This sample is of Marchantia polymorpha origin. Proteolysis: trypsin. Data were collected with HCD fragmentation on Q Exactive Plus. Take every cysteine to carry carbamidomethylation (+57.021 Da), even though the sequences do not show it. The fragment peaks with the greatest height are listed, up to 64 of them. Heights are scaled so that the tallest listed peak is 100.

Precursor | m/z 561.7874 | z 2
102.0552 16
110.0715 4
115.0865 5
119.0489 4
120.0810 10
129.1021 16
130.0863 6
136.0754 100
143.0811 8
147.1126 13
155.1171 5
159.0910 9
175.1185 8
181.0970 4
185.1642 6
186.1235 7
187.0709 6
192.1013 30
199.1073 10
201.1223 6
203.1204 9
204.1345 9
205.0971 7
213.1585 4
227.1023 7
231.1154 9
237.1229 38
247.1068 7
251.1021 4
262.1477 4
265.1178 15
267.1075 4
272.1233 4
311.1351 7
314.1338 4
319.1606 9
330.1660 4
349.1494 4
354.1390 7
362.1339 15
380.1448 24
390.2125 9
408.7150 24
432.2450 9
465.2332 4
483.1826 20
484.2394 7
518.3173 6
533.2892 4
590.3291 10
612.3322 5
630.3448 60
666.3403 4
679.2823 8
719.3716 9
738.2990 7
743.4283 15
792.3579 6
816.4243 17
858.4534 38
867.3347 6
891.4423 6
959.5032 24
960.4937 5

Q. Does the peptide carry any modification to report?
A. No.

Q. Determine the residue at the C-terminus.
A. That is lysine (K).

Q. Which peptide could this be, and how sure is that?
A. YTDLPTLGDK 0.99

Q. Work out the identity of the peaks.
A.
147.11	y1 +K
319.16	y3 +GD
432.25	y4 +L
533.29	y5 +T
630.34	y6 +P
743.43	y7 +L
858.45	y8 +D
959.50	y9 +T
265.12	b2 +YT
380.14	b3 +D
129.10	y1-H2O
130.09	y1-NH3
612.33	y6-H2O
247.11	b2-H2O
362.13	b3-H2O
237.12	a2
181.10	internal PT-H2O
199.11	internal PT
330.17	internal TDL
484.24	internal PTLGD
136.08	Imm-Y
Further peaks fit a co-eluting peptide: DTHEPTGEPESLWGK (3+, m/z 561.59): y2 204.13, b3 354.14, y3 390.21, b4 483.18, y5 590.33, y6 719.37, b7 738.30, y7 816.42